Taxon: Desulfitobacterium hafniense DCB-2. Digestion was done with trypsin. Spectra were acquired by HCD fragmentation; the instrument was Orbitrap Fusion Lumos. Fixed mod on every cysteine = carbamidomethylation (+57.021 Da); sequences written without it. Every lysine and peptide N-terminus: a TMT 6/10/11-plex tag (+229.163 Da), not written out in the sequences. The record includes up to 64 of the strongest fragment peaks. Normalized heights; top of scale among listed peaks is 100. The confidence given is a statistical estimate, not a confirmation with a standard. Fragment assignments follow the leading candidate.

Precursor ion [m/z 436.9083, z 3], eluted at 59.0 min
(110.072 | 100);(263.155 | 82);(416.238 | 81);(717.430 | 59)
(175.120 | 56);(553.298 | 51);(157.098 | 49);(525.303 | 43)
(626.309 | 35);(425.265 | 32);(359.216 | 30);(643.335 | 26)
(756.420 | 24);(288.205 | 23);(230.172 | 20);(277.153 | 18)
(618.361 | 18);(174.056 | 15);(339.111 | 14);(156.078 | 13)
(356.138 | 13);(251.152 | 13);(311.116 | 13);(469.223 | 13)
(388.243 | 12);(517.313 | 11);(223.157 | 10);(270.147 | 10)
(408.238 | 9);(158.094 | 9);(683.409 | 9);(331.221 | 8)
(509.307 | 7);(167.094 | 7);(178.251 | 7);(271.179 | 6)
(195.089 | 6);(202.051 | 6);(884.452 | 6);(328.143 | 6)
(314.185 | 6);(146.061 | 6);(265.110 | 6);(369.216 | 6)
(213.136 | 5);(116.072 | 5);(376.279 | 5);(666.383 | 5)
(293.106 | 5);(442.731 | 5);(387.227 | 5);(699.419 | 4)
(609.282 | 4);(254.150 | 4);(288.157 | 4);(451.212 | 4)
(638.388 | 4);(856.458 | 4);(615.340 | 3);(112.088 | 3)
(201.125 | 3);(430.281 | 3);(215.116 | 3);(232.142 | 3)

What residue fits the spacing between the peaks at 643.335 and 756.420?
Measured gap 113.085 versus residue mass 113.084: a match to leucine or isoleucine (L/I).

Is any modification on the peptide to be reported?
Yep: dioxidation on W5.

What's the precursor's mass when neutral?
The m/z less the proton mass (1.00728), all multiplied by 3, is 1307.703 Da.

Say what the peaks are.
110.072 [immonium H], 112.088 [immonium R-17], 158.094 [y1-17], 167.094 [internal GH-28], 175.120 [y1], 195.089 [internal GH], 213.136 [y3(2+)], 223.157 [internal HL-28], 230.172 [cleaved tag], 251.152 [internal HL], 271.179 [y2-17], 277.153 [b3(2+)], 288.205 [y2], 328.143 [internal W(+31.99)H-28], 331.221 [a1], 356.138 [internal W(+31.99)H], 359.216 [b1], 388.243 [a2], 408.238 [y3-17], 416.238 [b2], 425.265 [y3], 442.731 [b5(2+)], 469.223 [internal HLW(+31.99)], 525.303 [a3], 553.298 [b3], 626.309 [y4-17], 638.388 [a4], 643.335 [y4], 666.383 [b4], 756.420 [y5], 856.458 [a5], 884.452 [b5]

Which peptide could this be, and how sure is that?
{"EGHLW(+31.99)HLR": 0.90}

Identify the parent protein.
Valine--tRNA ligase (valS, B8FVG4), residues 199 to 206.

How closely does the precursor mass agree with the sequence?
+7.1 ppm, based on a calculated m/z of 436.9052.